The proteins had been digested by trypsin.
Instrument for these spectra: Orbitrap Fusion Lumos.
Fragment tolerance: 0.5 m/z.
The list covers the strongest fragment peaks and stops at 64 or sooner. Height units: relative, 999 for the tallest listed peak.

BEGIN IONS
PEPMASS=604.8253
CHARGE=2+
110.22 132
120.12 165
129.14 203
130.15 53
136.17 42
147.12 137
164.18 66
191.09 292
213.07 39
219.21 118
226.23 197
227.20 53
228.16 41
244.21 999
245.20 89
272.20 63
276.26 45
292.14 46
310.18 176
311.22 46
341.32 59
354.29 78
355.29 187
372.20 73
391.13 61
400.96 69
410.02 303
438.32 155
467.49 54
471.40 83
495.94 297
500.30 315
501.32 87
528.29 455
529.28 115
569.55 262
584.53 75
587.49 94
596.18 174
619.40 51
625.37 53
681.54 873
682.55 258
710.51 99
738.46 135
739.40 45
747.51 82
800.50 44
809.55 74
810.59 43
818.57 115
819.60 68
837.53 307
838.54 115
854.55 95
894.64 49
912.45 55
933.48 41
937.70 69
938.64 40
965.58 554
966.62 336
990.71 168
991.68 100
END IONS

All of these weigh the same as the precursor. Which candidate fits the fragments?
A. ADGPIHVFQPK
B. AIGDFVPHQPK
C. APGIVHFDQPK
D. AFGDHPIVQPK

Selected: D, AFGDHPIVQPK.

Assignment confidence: secure
What each peak is:
110.22: immonium H
120.12: immonium F
129.14: y1-H2O
147.12: y1
191.09: a2
219.21: b2
226.23: y2-H2O
244.21: y2
276.26: b3
341.32: y6^2
354.29: y3-H2O
355.29: y3-NH3
372.20: y3
391.13: b4
410.02: y7^2
467.49: y8^2
471.40: y4
495.94: y9^2
528.29: b5
529.28: b5 iso1
569.55: y10^2
584.53: y5
596.18: p-H2O^2
625.37: b6
681.54: y6
682.55: y6 iso1
738.46: b7
739.40: b7 iso1
809.55: a8
818.57: y7
837.53: b8
838.54: b8 iso1
933.48: y8
965.58: b9
966.62: b9 iso1
990.71: y9
991.68: y9 iso1